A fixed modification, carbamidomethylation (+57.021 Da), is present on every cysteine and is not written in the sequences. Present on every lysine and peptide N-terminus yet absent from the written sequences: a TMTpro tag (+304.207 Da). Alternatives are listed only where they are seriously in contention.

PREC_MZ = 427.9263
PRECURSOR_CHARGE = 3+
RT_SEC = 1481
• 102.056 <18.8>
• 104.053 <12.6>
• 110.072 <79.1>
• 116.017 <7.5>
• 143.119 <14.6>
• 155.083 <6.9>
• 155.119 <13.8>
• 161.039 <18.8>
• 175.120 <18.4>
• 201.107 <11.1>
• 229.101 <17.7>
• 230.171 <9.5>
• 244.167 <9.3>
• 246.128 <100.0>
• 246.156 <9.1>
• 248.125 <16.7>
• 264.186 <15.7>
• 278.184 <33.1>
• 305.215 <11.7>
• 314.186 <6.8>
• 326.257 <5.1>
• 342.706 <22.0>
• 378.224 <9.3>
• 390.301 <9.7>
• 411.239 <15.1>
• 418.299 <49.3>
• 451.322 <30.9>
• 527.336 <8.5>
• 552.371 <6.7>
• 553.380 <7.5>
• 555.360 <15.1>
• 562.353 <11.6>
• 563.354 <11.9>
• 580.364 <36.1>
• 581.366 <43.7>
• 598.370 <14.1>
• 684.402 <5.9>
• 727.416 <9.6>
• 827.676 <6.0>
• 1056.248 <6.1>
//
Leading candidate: LHEAVPGVR
Confidence in the match: almost certain, 98%
Calculated monoisotopic mass: 1280.7526 Da
Precursor error: +3.5 ppm
Intensity explained: 43%
Bonds covered: 5 of 8
Order taken from the database: V5-V8
Matched peaks:
110.072  H immonium
418.299  b1
278.184  b2^2
342.706  b3^2
102.056  E immonium
175.120  y1
555.360  b2
411.239  y4-NH3
598.370  y6
305.215  intact tag
390.301  a1
727.416  y7
378.224  b4^2
527.336  y5
314.186  y3-NH3
684.402  b3

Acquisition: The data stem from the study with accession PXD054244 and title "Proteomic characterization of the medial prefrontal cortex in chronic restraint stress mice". The sample analysed here came from Mus musculus. The sample: material: medial prefrontal cortex. Proteins were digested with trypsin. For these measurements the instrument was Orbitrap Fusion Lumos.